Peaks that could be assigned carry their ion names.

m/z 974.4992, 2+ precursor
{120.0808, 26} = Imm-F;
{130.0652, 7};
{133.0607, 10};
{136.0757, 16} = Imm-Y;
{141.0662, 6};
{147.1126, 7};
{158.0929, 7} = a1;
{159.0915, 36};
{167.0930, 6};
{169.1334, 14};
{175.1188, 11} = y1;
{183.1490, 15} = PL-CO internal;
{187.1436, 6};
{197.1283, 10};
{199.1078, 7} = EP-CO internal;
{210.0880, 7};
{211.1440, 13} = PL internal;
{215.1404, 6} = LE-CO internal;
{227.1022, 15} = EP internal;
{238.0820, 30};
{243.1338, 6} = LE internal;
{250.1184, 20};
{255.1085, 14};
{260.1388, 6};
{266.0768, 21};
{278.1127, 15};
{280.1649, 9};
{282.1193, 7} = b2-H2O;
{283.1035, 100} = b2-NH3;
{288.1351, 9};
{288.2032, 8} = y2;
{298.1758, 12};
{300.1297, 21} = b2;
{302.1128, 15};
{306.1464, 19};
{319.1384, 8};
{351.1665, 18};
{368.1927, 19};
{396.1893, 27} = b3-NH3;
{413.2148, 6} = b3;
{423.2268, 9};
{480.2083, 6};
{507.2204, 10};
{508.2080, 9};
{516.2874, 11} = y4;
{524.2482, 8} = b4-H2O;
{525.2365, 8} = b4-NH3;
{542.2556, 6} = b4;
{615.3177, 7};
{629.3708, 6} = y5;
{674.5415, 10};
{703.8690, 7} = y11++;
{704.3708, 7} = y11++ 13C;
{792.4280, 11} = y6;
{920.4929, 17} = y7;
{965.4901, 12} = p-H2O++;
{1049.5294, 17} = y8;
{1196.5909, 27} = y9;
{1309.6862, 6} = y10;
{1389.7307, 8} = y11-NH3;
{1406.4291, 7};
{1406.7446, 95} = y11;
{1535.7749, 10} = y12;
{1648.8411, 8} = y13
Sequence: [Carbamidomethyl]-QNLEPLFEQYINNLR
How sure: 0.30

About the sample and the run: Protease used: trypsin. Which instrument and fragmentation? Q Exactive HF and HCD.